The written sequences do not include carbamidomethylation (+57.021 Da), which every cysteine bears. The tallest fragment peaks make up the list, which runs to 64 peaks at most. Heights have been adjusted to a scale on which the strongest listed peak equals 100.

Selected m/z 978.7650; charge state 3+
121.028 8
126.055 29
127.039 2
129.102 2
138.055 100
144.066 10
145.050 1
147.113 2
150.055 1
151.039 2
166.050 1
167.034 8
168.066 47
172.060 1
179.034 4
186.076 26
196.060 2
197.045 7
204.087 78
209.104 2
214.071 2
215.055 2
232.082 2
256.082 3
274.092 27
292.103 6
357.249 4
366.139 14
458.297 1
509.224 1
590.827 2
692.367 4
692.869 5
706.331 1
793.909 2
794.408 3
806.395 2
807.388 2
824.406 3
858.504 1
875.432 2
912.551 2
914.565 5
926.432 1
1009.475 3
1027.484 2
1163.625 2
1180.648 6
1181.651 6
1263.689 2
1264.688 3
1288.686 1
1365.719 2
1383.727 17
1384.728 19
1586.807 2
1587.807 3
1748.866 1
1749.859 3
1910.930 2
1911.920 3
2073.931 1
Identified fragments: 147.113 -> y1, 357.249 -> y3, 458.297 -> y4, 858.504 -> y7, 209.104 -> b2, 509.224 -> b4, 824.406 -> b7, 129.102 -> y1-18, 706.331 -> b6-17, 806.395 -> b7-18, 138.055 -> HexNAc fragment, 144.066 -> HexNAc fragment, 168.066 -> HexNAc-2H2O, 186.076 -> HexNAc-H2O, 204.087 -> HexNAc, 274.092 -> NeuAc-H2O, 292.103 -> NeuAc, 366.139 -> HexHexNAc, 590.827 -> Y0^2+, 692.367 -> Y1^2+, 793.909 -> Y2^2+, 1180.648 -> Y0, 1383.727 -> Y1, 1586.807 -> Y2, 1748.866 -> Y3, 692.869 -> Y1^2+ 13C, 794.408 -> Y2^2+ 13C, 1181.651 -> Y0 13C, 1384.728 -> Y1 13C, 1587.807 -> Y2 13C, 1749.859 -> Y3 13C
Call: HAN(+1751.62)WTLTPLK with an M+2 precursor
Certainty: fairly confident, 90%
Modifications: an N-glycan of composition HexNAc4Hex4NeuAc1 on N3 | Monoisotopic mass: 2931.2642 Da | Matched intensity: 78% | Bonds covered: 6 of 9 | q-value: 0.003 | Observed mass: 2933.273 Da (M+2 peak)

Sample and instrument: Digestion of the proteins employed trypsin. These spectra were measured on Q Exactive.